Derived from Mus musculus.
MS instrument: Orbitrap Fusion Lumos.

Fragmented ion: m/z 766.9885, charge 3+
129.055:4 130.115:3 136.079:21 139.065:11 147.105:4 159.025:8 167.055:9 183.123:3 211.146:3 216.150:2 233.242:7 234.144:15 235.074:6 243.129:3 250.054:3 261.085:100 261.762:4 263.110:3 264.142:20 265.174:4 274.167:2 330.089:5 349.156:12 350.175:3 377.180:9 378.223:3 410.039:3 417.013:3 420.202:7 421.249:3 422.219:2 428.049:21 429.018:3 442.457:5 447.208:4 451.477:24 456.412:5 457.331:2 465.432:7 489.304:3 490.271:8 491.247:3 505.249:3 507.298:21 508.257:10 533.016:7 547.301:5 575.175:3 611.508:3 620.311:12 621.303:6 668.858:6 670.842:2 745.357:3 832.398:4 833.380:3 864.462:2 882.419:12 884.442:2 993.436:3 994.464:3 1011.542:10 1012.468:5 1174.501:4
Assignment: unassigned
Neutral mass: 2297.944 Da